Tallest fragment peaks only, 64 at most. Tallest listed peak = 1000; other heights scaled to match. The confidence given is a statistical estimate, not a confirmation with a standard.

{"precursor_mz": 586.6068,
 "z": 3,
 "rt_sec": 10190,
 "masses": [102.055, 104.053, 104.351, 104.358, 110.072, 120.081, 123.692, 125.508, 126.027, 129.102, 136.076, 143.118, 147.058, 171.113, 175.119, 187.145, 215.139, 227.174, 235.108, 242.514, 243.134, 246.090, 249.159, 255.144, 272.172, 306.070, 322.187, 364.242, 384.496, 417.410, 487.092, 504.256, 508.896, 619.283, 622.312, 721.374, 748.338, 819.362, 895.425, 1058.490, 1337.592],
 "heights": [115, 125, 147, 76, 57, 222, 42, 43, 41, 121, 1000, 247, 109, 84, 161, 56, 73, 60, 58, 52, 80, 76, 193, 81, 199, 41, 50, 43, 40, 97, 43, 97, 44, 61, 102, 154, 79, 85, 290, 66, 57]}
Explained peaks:
175.119,y1
272.172,y2
504.256,y4
619.283,y5
748.338,y6
819.362,y7
171.113,b2
255.144,y2-NH3
1337.592,b12-H2O
143.118,a2
215.139,internal EL-CO
235.108,internal YA
243.134,internal EL
102.055,imm. E
104.053,imm. M
136.076,imm. Y
Possible peptides:
1. AVELEYAYAEDTMPR - 0.99
PTMs: none
Theoretical neutral mass: 1756.7978 Da
Matched intensity: 53%
Protein: Ribonucleoside-diphosphate reductase subunit beta (L490_4200, A0ABR4RJ56)
Location: 314-328
Neutral mass: 1756.799 Da
Residues whose order the peaks leave open: A1-V2, E3-Y8, T12-M13

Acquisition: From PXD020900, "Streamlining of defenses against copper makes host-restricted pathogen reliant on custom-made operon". In terms of species, the sample is from Bordetella bronchiseptica. Experimental condition: material: cells; medium: Stainer-Scholte medium. Peptides were produced with trypsin as the protease. Which instrument? Q Exactive.